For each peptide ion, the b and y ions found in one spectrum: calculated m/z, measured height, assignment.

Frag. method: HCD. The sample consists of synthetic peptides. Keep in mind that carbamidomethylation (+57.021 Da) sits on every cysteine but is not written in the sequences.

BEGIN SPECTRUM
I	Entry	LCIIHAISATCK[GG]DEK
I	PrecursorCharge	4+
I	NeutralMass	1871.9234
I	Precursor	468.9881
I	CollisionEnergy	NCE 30
mz        Height    assignment
147.113   600       y1
274.122   1000      b2
276.155   920       y2
317.164   40        y4++
319.178   410       b5++
354.697   510       b6++
387.206   320       b3
391.182   580       y3
397.179   160       y5++
411.239   160       b7++
447.703   180       y6++
490.273   80        b9++
500.290   200       b4
526.737   80        y8++
540.797   70        b10++
583.280   70        y9++
587.287   180       y14+++
633.320   690       y4
637.349   140       b5
687.328   240       y11++
708.386   600       b6
743.870   200       y12++
793.351   770       y5
821.470   150       b7
894.399   360       y6
908.502   90        b8
965.436   110       y7
979.539   90        b9
1052.468  250       y8
END SPECTRUM

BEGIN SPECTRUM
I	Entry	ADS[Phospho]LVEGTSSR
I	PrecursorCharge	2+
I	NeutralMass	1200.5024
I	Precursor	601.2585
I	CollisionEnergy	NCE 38
mz        Height    assignment
175.119   140       y1
187.071   90        b2
262.151   50        y2
349.183   70        y3
354.070   80        b3
368.185   10        y7++
450.231   80        y4
507.252   570       y5
636.295   1000      y6
735.363   620       y7
848.447   80        y8
END SPECTRUM

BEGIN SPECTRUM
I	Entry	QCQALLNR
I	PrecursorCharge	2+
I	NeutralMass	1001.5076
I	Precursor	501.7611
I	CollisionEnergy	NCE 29
mz        Height    assignment
175.119   200       y1
289.096   270       b2
289.162   440       y2
357.716   20        y6++
402.246   950       y3
417.155   40        b3
437.732   60        y7++
488.192   30        b4
515.330   820       y4
586.367   1000      y5
714.426   910       y6
828.403   10        b7
874.456   180       y7
END SPECTRUM

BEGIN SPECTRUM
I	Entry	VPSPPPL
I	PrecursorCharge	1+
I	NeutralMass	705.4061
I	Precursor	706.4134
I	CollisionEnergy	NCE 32
mz        Height    assignment
197.128   50        b2
229.155   150       y2
284.160   40        b3
326.207   500       y3
381.213   100       b4
423.260   1000      y4
478.266   40        b5
510.292   70        y5
607.345   40        y6
END SPECTRUM